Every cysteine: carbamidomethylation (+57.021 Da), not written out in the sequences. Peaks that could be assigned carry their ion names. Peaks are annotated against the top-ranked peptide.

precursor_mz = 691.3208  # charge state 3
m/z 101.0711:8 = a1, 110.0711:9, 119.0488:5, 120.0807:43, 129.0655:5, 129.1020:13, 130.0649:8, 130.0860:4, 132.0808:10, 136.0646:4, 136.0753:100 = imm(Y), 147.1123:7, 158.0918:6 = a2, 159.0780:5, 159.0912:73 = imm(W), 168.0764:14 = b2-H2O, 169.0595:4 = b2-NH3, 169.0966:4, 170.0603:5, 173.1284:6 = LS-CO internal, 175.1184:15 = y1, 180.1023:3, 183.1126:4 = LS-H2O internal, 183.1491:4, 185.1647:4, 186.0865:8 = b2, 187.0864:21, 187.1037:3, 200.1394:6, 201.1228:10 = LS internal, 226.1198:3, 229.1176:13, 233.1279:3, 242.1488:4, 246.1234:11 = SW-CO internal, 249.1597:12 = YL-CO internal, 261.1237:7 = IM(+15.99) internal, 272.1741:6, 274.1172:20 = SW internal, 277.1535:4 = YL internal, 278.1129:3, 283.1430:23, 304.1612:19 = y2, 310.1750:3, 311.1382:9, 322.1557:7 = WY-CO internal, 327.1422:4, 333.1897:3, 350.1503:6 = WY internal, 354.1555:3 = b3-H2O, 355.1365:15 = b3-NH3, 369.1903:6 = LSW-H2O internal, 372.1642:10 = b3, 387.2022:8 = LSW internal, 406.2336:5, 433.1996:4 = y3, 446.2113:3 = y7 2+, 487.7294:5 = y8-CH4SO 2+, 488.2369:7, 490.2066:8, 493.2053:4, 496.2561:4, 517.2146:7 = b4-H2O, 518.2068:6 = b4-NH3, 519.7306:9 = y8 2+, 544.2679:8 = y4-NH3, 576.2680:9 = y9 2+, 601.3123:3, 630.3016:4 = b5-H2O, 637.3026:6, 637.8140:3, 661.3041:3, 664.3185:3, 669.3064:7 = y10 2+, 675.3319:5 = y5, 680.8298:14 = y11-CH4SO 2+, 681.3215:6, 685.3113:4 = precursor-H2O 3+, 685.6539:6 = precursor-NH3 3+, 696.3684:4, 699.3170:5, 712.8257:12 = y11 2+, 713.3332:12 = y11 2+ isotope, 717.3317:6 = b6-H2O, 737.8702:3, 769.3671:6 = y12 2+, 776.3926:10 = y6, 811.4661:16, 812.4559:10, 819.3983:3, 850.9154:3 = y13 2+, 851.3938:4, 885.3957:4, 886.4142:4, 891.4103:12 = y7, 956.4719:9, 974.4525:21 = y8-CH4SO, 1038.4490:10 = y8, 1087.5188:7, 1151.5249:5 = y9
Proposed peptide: QGWYLSWIM(+15.99)DTNKEER
Confidence in the match: 0.99
Mods: oxidation on M9 | Elemental formula: C92H134N24O29S | Calculated mass: 2070.9469 Da | Precursor mass error: -3.1 ppm | Protein: Elongation factor 1 alpha-like protein (DASC09_038020, A0AAV5QNT6) | Order taken from the database: Q1-G2, N12-K13

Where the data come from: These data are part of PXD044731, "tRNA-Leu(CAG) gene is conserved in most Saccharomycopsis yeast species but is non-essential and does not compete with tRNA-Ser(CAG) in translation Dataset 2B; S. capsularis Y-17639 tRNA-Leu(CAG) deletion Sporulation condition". The biological material was derived from Saccharomycopsis capsularis. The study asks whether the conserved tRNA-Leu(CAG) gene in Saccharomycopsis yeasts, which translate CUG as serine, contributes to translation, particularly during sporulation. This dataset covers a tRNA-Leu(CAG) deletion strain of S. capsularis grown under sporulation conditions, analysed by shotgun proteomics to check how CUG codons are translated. Experimental condition: strain: NRRL Y-17639; genotype: tRNA-Leu(CAG) deletion; material: cells; treatment: sporulation condition; medium: YM agar; time: 24 days at 25 °C. Protease for the digest: trypsin. Spectra were acquired by HCD fragmentation; the instrument was Q Exactive.